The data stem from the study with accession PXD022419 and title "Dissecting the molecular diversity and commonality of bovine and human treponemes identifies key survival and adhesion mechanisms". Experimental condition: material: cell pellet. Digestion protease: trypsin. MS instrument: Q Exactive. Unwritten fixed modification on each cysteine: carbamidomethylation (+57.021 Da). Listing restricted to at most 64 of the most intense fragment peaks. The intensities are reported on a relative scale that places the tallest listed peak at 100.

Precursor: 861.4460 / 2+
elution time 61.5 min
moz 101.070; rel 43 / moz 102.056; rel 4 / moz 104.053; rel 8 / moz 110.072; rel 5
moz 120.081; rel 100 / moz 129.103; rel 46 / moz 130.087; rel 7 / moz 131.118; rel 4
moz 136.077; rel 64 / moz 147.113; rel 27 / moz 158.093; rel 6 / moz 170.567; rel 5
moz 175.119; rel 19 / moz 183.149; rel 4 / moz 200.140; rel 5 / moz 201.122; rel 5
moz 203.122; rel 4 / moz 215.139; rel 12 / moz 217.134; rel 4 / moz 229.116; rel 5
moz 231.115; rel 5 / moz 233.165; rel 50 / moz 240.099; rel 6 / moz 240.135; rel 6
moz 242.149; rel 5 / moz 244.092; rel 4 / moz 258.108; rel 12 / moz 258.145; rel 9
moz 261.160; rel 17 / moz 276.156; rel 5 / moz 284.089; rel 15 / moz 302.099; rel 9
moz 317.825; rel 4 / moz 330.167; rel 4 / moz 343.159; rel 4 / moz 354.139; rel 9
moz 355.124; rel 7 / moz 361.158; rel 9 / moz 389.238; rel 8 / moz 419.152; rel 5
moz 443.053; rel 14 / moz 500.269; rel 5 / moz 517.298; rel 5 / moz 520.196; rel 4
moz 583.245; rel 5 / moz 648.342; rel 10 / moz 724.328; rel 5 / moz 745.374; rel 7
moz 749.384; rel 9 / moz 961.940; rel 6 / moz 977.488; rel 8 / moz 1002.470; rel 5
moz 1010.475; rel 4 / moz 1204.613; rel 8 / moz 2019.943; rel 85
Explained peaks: immonium Q at 101.070 | immonium E at 102.056 | immonium M at 104.053 | immonium F at 120.081 | y1-H2O at 129.103 | y1-NH3 at 130.087 | y1 at 147.113 | a2 at 233.165 | y2-H2O at 258.145 | b2 at 261.160 | y2 at 276.156 | int DLT at 330.167 | int NLD at 343.159 | y3 at 389.238 | y4-NH3 at 500.269 | y4 at 517.298 | y5 at 648.342 | b6 at 745.374 | y6 at 749.384 | y8 at 977.488 | y10 at 1204.613
Proposed peptide: FLQENLDLTMQIEK (99%)
Modifications: none
Monoisotopic mass: 1720.8706 Da
Bonds covered: 9 of 13
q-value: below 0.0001
Protein match: Protein RecA (recA, A0A0B7H0C5)
Precursor neutral mass: 1720.877 Da
Stretches of unproven order: F1-L2, Q3-E4, N5-L6, D7-L8